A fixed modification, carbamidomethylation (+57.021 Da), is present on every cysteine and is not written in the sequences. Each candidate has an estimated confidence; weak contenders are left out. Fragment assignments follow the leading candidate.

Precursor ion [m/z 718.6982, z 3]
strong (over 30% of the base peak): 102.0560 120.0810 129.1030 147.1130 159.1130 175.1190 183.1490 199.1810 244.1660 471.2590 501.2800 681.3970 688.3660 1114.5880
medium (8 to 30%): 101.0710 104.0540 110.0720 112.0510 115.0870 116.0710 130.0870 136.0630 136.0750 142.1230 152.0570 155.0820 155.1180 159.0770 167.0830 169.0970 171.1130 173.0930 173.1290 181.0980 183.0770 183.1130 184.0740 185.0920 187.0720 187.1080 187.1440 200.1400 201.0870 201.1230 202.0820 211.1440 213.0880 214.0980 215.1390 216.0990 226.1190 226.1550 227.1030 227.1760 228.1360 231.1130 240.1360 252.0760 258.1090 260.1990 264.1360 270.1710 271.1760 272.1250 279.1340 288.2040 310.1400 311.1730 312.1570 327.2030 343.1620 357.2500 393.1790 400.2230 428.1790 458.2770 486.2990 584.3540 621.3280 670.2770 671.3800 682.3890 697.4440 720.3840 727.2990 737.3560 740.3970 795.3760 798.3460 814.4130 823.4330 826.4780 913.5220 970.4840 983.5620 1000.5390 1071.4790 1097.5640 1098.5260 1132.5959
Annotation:
y1: 147.11
y2: 244.17
y3: 357.25
y6: 671.38
y9: 983.56
y13++: 737.36
b2: 200.14
b4: 400.22
b5: 471.26
b7: 681.40
y1-H2O: 129.10
y1-NH3: 130.09
y2-H2O: 226.16
y13-H3PO4++: 688.37
b2-NH3: 183.11
b3-H2O: 311.17
b3-NH3: 312.16
immonium Q: 101.07
immonium E: 102.06
Best match: KAEAAPLPPDT[+79.9663]PSKAQDLPK, 85%
Modified residues: phosphorylation on T11; Calculated mass: 2153.0770 Da; Precursor mass error: -1.9 ppm; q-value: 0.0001; Protein: Nucleoporin Nup159/Nup146 N-terminal domain-containing protein (NCU08604, Q7SDF8); Observed mass: 2153.073 Da

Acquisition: Taxon: Neurospora crassa. Protease used: trypsin. Measured on Q Exactive.